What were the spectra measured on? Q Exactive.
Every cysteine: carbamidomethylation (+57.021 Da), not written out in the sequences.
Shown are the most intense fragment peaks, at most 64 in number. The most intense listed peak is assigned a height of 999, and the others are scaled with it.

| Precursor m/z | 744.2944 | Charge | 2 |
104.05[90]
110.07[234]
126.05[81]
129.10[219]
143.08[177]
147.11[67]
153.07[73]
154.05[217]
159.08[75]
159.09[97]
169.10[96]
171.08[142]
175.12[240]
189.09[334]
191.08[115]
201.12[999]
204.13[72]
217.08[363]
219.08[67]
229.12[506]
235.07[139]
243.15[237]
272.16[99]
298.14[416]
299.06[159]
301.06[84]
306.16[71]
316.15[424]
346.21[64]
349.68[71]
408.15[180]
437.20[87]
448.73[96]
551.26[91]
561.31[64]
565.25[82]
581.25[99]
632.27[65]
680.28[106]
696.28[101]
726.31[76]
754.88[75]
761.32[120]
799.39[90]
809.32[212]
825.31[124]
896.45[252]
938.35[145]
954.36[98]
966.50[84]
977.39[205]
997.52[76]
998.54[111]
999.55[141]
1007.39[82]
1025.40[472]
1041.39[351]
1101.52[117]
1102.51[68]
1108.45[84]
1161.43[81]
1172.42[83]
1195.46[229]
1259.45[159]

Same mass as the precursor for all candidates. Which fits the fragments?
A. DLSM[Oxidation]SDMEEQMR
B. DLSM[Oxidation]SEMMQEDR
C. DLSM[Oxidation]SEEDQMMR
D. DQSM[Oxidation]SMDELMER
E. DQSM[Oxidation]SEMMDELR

C
Matches among the b and y ions: 8 for A, 8 for B, 12 for C, 1 for D and 1 for E.

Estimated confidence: 85%
Other possibilities: DLSMSEEDQM[Oxidation]MR 10%
Peak assignments, assuming the first: 104.05 [imm M] | 175.12 [y1] | 201.12 [a2] | 229.12 [b2] | 298.14 [b3-H2O] | 306.16 [y2] | 316.15 [b3] | 437.20 [y3] | 565.25 [y4] | 680.28 [y5] | 809.32 [y6] | 938.35 [y7] | 1007.39 [y8-H2O] | 1025.40 [y8] | 1108.45 [y9-CH4SO] | 1172.42 [y9] | 1195.46 [y10-CH4SO] | 1259.45 [y10]